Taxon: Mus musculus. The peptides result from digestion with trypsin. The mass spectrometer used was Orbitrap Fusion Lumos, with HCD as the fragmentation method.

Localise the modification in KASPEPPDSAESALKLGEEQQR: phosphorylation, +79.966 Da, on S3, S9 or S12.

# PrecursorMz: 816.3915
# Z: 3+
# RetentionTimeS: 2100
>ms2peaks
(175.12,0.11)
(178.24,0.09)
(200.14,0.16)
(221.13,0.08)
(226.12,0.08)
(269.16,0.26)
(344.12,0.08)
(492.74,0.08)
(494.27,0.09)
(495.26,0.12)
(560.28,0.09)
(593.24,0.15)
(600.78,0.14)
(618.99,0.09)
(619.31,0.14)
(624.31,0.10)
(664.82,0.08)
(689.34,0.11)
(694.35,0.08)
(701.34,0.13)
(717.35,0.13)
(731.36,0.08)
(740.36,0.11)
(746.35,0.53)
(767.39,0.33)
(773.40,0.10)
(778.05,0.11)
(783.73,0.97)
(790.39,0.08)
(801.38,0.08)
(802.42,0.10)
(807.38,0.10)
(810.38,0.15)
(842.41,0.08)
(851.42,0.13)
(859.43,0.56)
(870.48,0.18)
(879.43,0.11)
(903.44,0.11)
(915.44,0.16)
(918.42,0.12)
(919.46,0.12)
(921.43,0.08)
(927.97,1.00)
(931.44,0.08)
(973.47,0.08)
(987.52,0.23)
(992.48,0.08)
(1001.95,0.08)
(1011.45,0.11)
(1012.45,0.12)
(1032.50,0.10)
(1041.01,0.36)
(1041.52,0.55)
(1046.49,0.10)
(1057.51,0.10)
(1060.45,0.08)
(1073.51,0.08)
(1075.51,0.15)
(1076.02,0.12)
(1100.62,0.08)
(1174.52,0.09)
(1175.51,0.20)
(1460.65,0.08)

It sits on S3: KAS(ph)PEPPDSAESALKLGEEQQR. Looking at b5 at 593.24, y17++ at 927.97 and y19++ at 1041.01, the match is with S3, not with S9. Localization to S3 is in line with b5 at 593.24, y17++ at 927.97 and y19++ at 1041.01; localization to S12 is not.

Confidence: very high
Identified fragments: y1 (175.12), y4 (560.28), y6 (746.35), y7 (859.43), y8 (987.52), y8++ (494.27), y9 (1100.62), y14++ (773.40), y16++ (879.43), y17++ (927.97), y18++ (992.48), y19++ (1041.01), y19+++ (694.35), b2 (200.14), b5 (593.24), b10 (1060.45), b14 (1460.65), b16++ (851.42), y7-NH3 (842.41), y17-NH3++ (919.46), y19-NH3++ (1032.50), y20-H3PO4++ (1075.51), b3-H3PO4 (269.16), b5-H3PO4 (495.26), b16-H3PO4++ (802.42), parent-H3PO4+++ (783.73), parent-H2O+++ (810.38), y19++ isotope (1041.52)